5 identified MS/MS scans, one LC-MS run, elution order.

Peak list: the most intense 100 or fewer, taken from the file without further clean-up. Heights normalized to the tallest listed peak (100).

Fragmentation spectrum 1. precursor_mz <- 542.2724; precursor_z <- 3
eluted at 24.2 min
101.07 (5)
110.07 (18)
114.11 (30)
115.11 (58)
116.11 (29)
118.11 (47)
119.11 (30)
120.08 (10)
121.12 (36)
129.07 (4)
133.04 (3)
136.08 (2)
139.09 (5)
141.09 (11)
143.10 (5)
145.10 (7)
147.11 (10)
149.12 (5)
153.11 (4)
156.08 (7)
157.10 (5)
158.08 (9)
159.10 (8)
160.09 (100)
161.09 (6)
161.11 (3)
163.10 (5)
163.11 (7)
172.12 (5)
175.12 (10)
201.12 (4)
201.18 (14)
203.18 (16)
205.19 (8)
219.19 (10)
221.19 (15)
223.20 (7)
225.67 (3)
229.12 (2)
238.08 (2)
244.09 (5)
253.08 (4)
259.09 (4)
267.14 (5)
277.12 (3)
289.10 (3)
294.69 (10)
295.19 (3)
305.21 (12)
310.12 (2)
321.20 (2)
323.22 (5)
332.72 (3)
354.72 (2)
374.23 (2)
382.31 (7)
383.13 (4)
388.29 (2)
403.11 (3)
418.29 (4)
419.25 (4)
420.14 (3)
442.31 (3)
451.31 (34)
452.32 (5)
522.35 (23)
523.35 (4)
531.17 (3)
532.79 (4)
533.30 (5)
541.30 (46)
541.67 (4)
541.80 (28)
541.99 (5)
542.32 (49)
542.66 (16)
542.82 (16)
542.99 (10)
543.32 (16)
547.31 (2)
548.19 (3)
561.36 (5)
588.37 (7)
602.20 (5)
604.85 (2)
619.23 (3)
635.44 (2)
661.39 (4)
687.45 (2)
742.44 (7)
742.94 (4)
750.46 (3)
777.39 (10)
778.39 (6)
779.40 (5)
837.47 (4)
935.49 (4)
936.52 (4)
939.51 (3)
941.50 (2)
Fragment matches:
101.07: a1
114.11: tag reporter
115.11: tag reporter
116.11: tag reporter
118.11: tag reporter
119.11: tag reporter
121.12: tag reporter
133.04: Imm-C(cam)
403.11: b3-17
420.14: b3
451.31: y1
452.32: y1 iso1
522.35: y2
523.35: y2 iso1
531.17: b4-17
548.19: b4
602.20: b5-17
619.23: b5
635.44: y3
750.46: y4
Candidates: {"QMC(cam)QAQGADLAK(itraq8)": "99%"}
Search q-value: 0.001 | Taxon: Penaeus vannamei

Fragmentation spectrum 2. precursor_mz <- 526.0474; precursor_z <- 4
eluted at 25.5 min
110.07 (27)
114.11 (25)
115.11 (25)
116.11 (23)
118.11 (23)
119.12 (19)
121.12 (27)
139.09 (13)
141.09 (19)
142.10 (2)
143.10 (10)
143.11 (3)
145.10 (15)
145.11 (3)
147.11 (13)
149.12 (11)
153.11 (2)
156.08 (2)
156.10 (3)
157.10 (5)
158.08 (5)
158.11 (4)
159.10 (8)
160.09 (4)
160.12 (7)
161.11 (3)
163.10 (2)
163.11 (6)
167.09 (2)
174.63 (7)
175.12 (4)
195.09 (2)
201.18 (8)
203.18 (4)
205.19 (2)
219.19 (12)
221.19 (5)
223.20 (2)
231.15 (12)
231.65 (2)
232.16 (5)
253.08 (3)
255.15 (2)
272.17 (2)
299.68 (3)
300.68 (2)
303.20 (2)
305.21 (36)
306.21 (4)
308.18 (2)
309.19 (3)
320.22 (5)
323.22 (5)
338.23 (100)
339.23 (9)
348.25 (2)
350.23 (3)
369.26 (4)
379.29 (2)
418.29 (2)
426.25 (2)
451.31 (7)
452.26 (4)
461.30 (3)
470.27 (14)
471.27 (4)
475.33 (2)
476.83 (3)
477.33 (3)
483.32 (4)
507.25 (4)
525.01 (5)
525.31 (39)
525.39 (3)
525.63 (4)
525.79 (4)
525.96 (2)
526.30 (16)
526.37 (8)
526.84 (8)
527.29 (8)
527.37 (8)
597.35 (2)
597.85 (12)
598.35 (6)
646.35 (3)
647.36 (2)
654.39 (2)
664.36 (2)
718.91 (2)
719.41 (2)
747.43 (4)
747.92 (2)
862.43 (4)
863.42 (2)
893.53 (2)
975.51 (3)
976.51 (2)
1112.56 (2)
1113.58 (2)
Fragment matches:
110.07: Imm-H
114.11: tag reporter
115.11: tag reporter
116.11: tag reporter
118.11: tag reporter
119.12: tag reporter
121.12: tag reporter
175.12: y1
255.15: y2-17
272.17: y2
369.26: b1^2
452.26: y4-18
470.27: y4
471.27: y4 iso1
483.32: b3^2
597.85: b5^2
598.35: b5^2 iso1
646.35: y6-18
647.36: y6-18 iso1
654.39: b6^2
664.36: y6
718.91: b7^2
719.41: b7^2 iso1
747.43: b8^2
747.92: b8^2 iso1
Candidates: {"(itraq8)-K(itraq8)IDNDLEGHPTPR picked at isotope +1": "99%"}
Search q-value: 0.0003 | Taxon: Penaeus vannamei

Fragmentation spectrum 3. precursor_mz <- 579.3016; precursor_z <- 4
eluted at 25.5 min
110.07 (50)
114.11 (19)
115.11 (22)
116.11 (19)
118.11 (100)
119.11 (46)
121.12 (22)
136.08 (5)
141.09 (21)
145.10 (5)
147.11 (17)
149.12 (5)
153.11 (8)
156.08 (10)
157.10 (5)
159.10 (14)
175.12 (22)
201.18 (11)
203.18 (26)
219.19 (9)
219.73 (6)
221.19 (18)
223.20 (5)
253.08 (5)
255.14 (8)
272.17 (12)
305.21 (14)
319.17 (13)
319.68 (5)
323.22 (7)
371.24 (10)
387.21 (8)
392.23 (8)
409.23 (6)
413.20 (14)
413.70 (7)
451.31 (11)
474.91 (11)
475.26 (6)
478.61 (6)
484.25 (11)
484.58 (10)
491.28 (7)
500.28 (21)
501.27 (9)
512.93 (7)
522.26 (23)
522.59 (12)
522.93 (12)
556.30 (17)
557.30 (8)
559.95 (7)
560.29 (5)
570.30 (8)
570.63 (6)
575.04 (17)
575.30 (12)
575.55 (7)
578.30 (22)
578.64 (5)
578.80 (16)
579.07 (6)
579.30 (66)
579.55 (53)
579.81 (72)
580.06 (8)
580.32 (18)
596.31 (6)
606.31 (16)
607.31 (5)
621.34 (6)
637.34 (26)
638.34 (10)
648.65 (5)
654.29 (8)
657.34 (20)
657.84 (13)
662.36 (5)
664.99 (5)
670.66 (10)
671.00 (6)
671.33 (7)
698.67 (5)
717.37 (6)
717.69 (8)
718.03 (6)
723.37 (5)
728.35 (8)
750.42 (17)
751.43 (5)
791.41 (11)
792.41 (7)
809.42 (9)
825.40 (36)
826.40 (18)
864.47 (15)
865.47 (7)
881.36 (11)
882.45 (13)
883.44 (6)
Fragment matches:
110.07: Imm-H
114.11: tag reporter
115.11: tag reporter
116.11: tag reporter
118.11: tag reporter
119.11: tag reporter
121.12: tag reporter
175.12: y1
255.14: y2-17
272.17: y2
319.17: y5^2
319.68: y5^2 iso1
371.24: y3
478.61: y9^3
484.25: b6^3
484.58: b6^3 iso1
491.28: b1
500.28: y4
501.27: y8^2
522.26: b7^3
522.59: b7^3 iso1
522.93: b7^3 iso2
559.95: b8^3
560.29: b8^3 iso1
570.30: y11^3
570.63: y11^3 iso1
575.04: prec-17^4
575.30: prec-17^4 iso1
575.55: prec-17^4 iso2
579.30: prec^4
579.55: prec^4 iso1
606.31: b2
607.31: b2 iso1
637.34: y5
638.34: y5 iso1
648.65: b10^3
657.34: b5^2
657.84: b5^2 iso1
717.37: b6-17^2
750.42: y6
751.43: y6 iso1
864.47: y7
865.47: y7 iso1
881.36: b4
Candidates: {"(itraq8)-WDC(cam)DK(itraq8)HNLHEVPR": "99%"}
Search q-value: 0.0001 | Taxon: Penaeus vannamei | Peptide ends: one end was not made by the enzyme

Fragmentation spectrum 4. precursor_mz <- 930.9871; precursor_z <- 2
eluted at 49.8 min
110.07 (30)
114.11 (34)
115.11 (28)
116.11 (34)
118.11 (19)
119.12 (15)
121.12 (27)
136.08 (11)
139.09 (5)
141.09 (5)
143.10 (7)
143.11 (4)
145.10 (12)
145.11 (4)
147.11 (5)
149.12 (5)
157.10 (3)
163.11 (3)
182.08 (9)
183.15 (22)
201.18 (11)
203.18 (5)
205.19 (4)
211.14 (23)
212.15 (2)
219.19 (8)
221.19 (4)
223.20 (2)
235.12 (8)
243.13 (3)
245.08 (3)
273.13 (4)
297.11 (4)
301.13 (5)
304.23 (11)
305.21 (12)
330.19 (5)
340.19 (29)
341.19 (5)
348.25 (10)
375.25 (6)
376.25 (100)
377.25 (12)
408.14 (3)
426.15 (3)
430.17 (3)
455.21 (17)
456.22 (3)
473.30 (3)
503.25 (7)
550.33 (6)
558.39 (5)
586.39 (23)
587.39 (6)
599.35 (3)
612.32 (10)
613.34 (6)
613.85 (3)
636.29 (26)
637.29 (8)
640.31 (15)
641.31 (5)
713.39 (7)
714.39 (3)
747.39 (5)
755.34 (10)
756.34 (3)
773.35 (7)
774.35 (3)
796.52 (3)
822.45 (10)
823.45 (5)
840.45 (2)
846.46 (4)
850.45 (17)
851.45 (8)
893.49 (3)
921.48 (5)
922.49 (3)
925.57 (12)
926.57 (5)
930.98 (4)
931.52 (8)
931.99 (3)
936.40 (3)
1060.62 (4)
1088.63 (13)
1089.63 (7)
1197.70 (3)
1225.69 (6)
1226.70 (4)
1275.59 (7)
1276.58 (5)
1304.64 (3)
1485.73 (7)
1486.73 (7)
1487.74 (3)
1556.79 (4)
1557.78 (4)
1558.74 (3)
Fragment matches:
110.07: Imm-H
114.11: tag reporter
115.11: tag reporter
116.11: tag reporter
118.11: tag reporter
119.12: tag reporter
121.12: tag reporter
136.08: Imm-Y
182.08: y1
183.15: internal PL-28
211.14: internal PL
212.15: internal PL iso1
235.12: internal HP
243.13: internal LE
245.08: internal ED
273.13: internal YH-28
297.11: y2
301.13: internal YH
340.19: internal PLE
341.19: internal PLE iso1
376.25: b1
377.25: b1 iso1
408.14: y3-18
426.15: y3
430.17: internal EYH
455.21: internal PLED
456.22: internal PLED iso1
473.30: b2
503.25: internal PLEY
550.33: internal PLPLE
558.39: a3
586.39: b3
587.39: b3 iso1
636.29: y5
637.29: y5 iso1
640.31: internal PLEYH
641.31: internal PLEYH iso1
713.39: internal PLPLEY
714.39: internal PLPLEY iso1
755.34: y6-18
756.34: y6-18 iso1
773.35: y6
774.35: y6 iso1
796.52: b5
840.45: b12^2
925.57: b6
926.57: b6 iso1
930.98: prec^2
936.40: y7
1088.63: b7
1089.63: b7 iso1
1197.70: a8
1225.69: b8
1226.70: b8 iso1
1275.59: y10
1485.73: y12
1486.73: y12 iso1
1487.74: y12 iso2
Candidates: {"(itraq8)-APLPLEYHPLEDY": "99%"}
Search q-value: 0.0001 | Peptide ends: one end was not made by the enzyme

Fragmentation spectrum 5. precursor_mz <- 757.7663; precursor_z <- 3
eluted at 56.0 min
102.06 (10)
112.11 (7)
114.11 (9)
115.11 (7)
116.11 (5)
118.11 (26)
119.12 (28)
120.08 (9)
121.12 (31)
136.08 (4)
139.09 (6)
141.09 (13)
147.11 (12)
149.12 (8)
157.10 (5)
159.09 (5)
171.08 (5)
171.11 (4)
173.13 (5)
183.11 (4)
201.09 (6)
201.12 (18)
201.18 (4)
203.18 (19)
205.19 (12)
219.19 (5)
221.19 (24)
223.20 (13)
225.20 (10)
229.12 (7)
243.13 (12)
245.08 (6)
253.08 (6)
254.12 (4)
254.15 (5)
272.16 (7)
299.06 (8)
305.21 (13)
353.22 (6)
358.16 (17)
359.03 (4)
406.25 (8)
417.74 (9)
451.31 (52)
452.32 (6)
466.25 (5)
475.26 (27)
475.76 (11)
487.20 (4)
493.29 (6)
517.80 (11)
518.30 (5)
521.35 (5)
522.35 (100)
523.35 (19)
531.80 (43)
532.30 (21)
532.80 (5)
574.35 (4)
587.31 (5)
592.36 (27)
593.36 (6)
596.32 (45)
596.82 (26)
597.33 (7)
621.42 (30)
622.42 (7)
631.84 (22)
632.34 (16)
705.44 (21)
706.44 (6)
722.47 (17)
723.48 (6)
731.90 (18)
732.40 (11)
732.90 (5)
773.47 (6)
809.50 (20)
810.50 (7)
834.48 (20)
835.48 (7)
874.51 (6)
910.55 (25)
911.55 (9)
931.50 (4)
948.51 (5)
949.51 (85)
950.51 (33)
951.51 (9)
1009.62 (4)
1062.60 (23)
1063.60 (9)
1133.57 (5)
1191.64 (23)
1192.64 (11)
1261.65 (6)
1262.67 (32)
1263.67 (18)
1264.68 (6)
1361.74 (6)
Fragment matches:
102.06: Imm-E
114.11: tag reporter
115.11: tag reporter
116.11: tag reporter
118.11: tag reporter
119.12: tag reporter
121.12: tag reporter
171.11: internal AV
173.13: internal VT-28
183.11: internal VT-18
201.12: internal VT
229.12: internal DI
243.13: internal LE
245.08: internal ED
254.15: internal AVT-18
272.16: internal AVT
353.22: y4-17^2
358.16: internal LED
406.25: b1
451.31: y1
452.32: y1 iso1
487.20: internal EDIE
493.29: b2
522.35: y2
523.35: y2 iso1
574.35: b3-18
592.36: b3
593.36: b3 iso1
621.42: y3
622.42: y3 iso1
705.44: b4
706.44: b4 iso1
722.47: y4
723.48: y4 iso1
809.50: y5
810.50: y5 iso1
834.48: b5
835.48: b5 iso1
910.55: y6
911.55: y6 iso1
931.50: b6-18
949.51: b6
950.51: b6 iso1
951.51: b6 iso2
1009.62: y7
1062.60: b7
1063.60: b7 iso1
1191.64: b8
1192.64: b8 iso1
1262.67: b9
1263.67: b9 iso1
1264.68: b9 iso2
1361.74: b10
Candidates: {"(itraq8)-TSVLEDIEAVTSTVAK(itraq8)": "99%"}
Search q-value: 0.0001 | Taxon: Penaeus vannamei | Peptide ends: one end was not made by the enzyme

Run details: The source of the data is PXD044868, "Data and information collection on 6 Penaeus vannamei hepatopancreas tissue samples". The sample was sourced from Penaeus vannamei. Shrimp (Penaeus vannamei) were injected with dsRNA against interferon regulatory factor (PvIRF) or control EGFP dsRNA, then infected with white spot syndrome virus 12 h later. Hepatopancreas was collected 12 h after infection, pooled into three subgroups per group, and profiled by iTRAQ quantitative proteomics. Sample details: material: hepatopancreas; treatment: white spot syndrome virus infection; time: 12 h post infection. The peptides come from proteins digested with trypsin. For these measurements the instrument was Q Exactive HF.